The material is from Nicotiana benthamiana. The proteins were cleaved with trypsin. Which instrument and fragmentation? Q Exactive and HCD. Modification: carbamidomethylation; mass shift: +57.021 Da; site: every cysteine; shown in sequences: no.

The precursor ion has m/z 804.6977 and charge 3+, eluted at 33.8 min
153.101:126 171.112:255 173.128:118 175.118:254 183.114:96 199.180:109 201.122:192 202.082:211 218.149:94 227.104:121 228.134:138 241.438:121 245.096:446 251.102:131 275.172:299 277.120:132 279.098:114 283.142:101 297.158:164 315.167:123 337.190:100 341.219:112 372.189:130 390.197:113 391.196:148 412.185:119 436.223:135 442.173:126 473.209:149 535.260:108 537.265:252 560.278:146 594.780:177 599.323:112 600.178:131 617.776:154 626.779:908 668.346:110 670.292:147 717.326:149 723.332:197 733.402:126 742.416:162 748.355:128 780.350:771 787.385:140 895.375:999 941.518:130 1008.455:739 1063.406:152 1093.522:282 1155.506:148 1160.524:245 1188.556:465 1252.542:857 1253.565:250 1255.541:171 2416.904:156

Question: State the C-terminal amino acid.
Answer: Lysine, i.e. K.

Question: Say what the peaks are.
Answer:
218.149: y2
275.172: y3
390.197: y4
537.265: y5
723.332: y7
780.350: y8
895.375: y9
1008.455: y10
1155.506: y11
1252.542: y12
626.779: y12^2+
670.292: y13^2+
171.112: b2
315.167: b4
372.189: b5
599.323: b7
1160.524: b12
201.122: y2-NH3
1188.556: y12-CH4SO
594.780: y12-CH4SO^2+
617.776: y12-H2O^2+
153.101: b2-H2O
297.158: b4-H2O
668.346: b8-H2O
202.082: int(NS)
228.134: int(LN)
245.096: int(PM[+15.9949])

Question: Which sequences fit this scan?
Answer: GLSGGLNSLNCSPM[+15.9949]IDGGEFDGAK
Estimated confidence: firm, 99%

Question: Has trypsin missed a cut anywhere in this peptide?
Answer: No site was missed.